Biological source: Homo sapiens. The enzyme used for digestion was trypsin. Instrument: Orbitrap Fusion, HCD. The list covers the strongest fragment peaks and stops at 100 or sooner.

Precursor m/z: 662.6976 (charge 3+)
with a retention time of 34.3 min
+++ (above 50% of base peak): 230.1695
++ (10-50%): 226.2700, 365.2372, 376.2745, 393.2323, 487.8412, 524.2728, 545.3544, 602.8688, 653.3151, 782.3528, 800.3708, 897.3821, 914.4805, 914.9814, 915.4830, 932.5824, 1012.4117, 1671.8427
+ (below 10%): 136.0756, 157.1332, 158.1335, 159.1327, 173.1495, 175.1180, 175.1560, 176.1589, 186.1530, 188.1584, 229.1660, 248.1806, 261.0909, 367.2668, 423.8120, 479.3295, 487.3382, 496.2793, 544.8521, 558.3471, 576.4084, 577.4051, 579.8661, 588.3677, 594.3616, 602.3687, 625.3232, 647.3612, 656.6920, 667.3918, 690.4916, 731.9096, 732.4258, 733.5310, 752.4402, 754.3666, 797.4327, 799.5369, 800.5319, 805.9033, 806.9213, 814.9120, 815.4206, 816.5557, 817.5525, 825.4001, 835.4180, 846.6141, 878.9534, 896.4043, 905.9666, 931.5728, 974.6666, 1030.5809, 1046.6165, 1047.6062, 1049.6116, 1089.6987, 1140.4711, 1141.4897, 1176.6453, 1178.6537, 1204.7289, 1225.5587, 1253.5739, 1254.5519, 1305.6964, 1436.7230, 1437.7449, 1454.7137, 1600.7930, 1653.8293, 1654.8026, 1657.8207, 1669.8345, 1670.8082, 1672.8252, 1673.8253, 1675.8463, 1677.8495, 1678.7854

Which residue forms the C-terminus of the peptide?
Lysine [K].

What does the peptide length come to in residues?
10 residues long.

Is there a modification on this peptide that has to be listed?
Yes, namely a TMT 6/10/11-plex tag on the N-terminus, deamidation on N5, a TMT 6/10/11-plex tag on K9 and a TMT 6/10/11-plex tag on K10.

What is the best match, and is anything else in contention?
[TMT6plex]-YMEEN[Deamidated]DQLK[TMT6plex]K[TMT6plex], 99%

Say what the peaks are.
136.0756 [imm. Y], 230.1695 [whole tag], 261.0909 [internal ME], 365.2372 [a1+], 367.2668 [y2++], 376.2745 [y1+], 393.2323 [b1+], 423.8120 [y3++], 479.3295 [y4-NH3++], 487.8412 [y4++], 496.2793 [a2+], 524.2728 [b2+], 545.3544 [y5++], 594.3616 [y6-NH3++], 602.8688 [y6++], 625.3232 [a3+], 653.3151 [b3+], 656.6920 [precursor-H2O+++], 667.3918 [y7++], 731.9096 [y8++], 733.5310 [y2+], 754.3666 [a4+], 782.3528 [b4+], 797.4327 [y9++], 805.9033 [b9++], 846.6141 [y3+], 897.3821 [b5+], 974.6666 [y4+], 1012.4117 [b6+], 1089.6987 [y5+], 1140.4711 [b7+], 1204.7289 [y6+]

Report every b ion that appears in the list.
b1, b2, b3, b4, b5, b6, b7 and b9.